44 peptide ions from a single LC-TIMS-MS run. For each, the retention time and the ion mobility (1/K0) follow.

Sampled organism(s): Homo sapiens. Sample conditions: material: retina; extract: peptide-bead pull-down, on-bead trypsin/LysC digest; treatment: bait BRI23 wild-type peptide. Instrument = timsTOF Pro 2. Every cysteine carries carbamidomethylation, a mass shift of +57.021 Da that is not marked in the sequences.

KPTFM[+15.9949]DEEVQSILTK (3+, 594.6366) RT 35.1 min; 1/K0 = 0.797
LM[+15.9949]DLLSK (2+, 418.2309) RT 20.1 min; 1/K0 = 0.828
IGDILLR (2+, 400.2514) RT 25.9 min; 1/K0 = 0.755
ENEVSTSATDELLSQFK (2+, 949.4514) RT 36.5 min; 1/K0 = 1.175
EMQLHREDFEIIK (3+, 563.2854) RT 25.2 min; 1/K0 = 0.856
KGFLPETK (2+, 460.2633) RT 13.6 min; 1/K0 = 0.824
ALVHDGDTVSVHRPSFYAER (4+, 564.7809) RT 17.8 min; 1/K0 = 0.864
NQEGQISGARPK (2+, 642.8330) RT 6.4 min; 1/K0 = 0.943
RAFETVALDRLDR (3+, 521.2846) RT 21.7 min; 1/K0 = 0.833
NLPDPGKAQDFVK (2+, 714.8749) RT 20.7 min; 1/K0 = 1.017
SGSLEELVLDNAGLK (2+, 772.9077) RT 39.5 min; 1/K0 = 1.039
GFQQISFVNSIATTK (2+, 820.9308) RT 34.9 min; 1/K0 = 1.057
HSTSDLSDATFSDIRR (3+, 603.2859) RT 19.1 min; 1/K0 = 0.907
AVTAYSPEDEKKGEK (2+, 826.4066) RT 7.3 min; 1/K0 = 1.052
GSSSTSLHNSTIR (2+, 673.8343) RT 7.2 min; 1/K0 = 0.975
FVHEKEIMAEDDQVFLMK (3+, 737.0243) RT 30.3 min; 1/K0 = 0.984
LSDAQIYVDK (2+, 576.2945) RT 17.5 min; 1/K0 = 0.893
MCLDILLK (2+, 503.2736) RT 35.7 min; 1/K0 = 0.855
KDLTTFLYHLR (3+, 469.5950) RT 32.4 min; 1/K0 = 0.783
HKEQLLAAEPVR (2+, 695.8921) RT 12.8 min; 1/K0 = 0.991
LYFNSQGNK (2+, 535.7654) RT 14.2 min; 1/K0 = 0.861
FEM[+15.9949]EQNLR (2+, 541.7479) RT 18.4 min; 1/K0 = 0.874
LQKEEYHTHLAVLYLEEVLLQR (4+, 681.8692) RT 42.1 min; 1/K0 = 0.958
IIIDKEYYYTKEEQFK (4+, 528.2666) RT 24.2 min; 1/K0 = 0.822
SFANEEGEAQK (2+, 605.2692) RT 8.4 min; 1/K0 = 0.891
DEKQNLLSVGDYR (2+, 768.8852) RT 24.1 min; 1/K0 = 1.031
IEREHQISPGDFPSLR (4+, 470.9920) RT 23.8 min; 1/K0 = 0.825
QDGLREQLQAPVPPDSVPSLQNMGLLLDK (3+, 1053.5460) RT 41.7 min; 1/K0 = 1.110
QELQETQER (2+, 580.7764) RT 6.9 min; 1/K0 = 0.872
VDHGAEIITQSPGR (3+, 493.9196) RT 13.0 min; 1/K0 = 0.779
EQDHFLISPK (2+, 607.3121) RT 18.9 min; 1/K0 = 0.945
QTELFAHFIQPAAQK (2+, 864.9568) RT 32.3 min; 1/K0 = 1.113
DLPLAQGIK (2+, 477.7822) RT 25.5 min; 1/K0 = 0.830
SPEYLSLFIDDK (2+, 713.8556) RT 39.3 min; 1/K0 = 1.009
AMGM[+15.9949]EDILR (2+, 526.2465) RT 29.8 min; 1/K0 = 0.849
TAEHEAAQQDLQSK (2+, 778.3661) RT 6.5 min; 1/K0 = 1.033
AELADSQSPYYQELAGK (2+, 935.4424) RT 26.6 min; 1/K0 = 1.140
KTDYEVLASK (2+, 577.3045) RT 13.1 min; 1/K0 = 0.919
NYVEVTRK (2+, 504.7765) RT 8.0 min; 1/K0 = 0.838
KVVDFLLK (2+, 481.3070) RT 27.2 min; 1/K0 = 0.838
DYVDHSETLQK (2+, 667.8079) RT 10.2 min; 1/K0 = 0.962
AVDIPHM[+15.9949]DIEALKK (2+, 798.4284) RT 29.6 min; 1/K0 = 1.071
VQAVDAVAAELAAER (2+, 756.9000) RT 34.1 min; 1/K0 = 1.125
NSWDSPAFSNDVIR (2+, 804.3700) RT 31.0 min; 1/K0 = 1.050